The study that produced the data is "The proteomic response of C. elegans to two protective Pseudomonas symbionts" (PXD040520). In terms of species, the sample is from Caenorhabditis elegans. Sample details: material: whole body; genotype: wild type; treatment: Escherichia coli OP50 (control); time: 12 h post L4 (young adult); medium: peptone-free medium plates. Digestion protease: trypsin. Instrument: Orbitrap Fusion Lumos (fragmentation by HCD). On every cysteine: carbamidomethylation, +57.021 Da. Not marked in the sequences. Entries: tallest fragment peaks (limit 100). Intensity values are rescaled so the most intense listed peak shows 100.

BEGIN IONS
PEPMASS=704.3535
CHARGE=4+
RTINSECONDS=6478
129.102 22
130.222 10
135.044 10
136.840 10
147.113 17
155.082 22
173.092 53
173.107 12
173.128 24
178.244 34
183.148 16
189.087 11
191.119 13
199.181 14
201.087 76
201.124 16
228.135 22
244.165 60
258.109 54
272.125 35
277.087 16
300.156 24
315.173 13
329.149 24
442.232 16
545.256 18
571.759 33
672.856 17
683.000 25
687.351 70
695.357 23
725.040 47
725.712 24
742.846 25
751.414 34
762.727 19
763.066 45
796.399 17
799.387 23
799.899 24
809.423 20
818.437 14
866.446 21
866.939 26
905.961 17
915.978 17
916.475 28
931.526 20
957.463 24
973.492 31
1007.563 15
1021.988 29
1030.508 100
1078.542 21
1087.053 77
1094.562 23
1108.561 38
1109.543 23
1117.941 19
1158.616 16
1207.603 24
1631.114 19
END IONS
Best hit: AEAADALINDVDDKGASIQRPGMLTDK
Reliability: 0.90
PTMs: none | Molecular formula: C117H196N34O44S | Calculated monoisotopic mass: 2813.3865 Da | Precursor mass error: -0.6 ppm | Bonds covered: 12 of 26 | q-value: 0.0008 | Source protein: Cytochrome c domain-containing protein (cyc-1, Q18853) | Organism: Caenorhabditis elegans | Measured neutral mass: 2813.385 Da | Residues the ladder does not order: A1-E2, A4-A6, G15-S17, I18-D26
Peak identities:
y1-H2O 129.102
y1 147.113
a2 173.092
b2 201.087
internal AAD 258.109
b3 272.125
internal DAL 300.156
internal INDV 442.232
y13^2 687.351
y20^3 725.040
y14^2 751.414
y21^3 762.727
y21^3 M+1 763.066
y16^2 866.446
y17^2 915.978
y17^2 M+1 916.475
y18^2 973.492
y19-NH3^2 1021.988
y19^2 1030.508
y20-NH3^2 1078.542
y20^2 1087.053
y10 1158.616